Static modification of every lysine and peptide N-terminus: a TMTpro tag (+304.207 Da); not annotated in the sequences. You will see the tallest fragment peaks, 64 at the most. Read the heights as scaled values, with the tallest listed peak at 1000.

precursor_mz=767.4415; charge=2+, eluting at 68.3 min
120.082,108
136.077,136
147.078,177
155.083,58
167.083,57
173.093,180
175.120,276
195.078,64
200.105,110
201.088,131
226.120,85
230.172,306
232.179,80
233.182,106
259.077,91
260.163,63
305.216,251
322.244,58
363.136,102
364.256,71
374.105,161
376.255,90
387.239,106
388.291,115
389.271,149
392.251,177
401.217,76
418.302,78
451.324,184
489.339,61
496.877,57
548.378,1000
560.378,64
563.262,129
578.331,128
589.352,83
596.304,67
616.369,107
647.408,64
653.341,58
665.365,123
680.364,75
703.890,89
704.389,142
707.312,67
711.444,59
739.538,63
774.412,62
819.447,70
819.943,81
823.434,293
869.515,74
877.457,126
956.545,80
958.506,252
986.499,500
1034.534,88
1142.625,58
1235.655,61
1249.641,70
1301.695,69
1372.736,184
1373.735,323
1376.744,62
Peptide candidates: {"SWSTGYPK": "99%"}
Modifications: only the fixed ones | Chemical formula: C59[13C]14H110N12[15N]4O19 | Share of listed intensity explained: 40% | Source protein: Noelin-3 (Olfm3, P63056) | Location: 384-391 | Measured neutral mass: 1532.868 Da | Residues the ladder does not order: T4-G5
Identified fragments:
120.082,108 [none]
136.077,136 [imm Y]
147.078,177 [none]
155.083,58 [none]
167.083,57 [none]
173.093,180 [none]
175.120,276 [none]
195.078,64 [none]
200.105,110 [none]
201.088,131 [none]
226.120,85 [none]
230.172,306 [none]
232.179,80 [none]
233.182,106 [none]
259.077,91 [none]
260.163,63 [none]
305.216,251 [intact tag]
322.244,58 [none]
363.136,102 [none]
364.256,71 [a1]
374.105,161 [none]
376.255,90 [none]
387.239,106 [none]
388.291,115 [none]
389.271,149 [none]
392.251,177 [b1]
401.217,76 [none]
418.302,78 [none]
451.324,184 [y1]
489.339,61 [none]
496.877,57 [none]
548.378,1000 [y2]
560.378,64 [none]
563.262,129 [none]
578.331,128 [b2]
589.352,83 [none]
596.304,67 [none]
616.369,107 [none]
647.408,64 [none]
653.341,58 [none]
665.365,123 [b3]
680.364,75 [none]
703.890,89 [none]
704.389,142 [none]
707.312,67 [none]
711.444,59 [y3]
739.538,63 [none]
774.412,62 [none]
819.447,70 [none]
819.943,81 [none]
823.434,293 [b5]
869.515,74 [y5]
877.457,126 [none]
956.545,80 [y6]
958.506,252 [a6]
986.499,500 [b6]
1034.534,88 [none]
1142.625,58 [y7]
1235.655,61 [none]
1249.641,70 [none]
1301.695,69 [none]
1372.736,184 [none]
1373.735,323 [none]
1376.744,62 [none]

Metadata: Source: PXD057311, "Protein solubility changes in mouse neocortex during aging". Sample: Mus musculus. Experimental condition: run type: fraction series; material: neocortex; fraction: basic pH fraction 20. Digestion of the proteins employed trypsin. The instrument in this experiment was Orbitrap Exploris 480; ions were fragmented by HCD.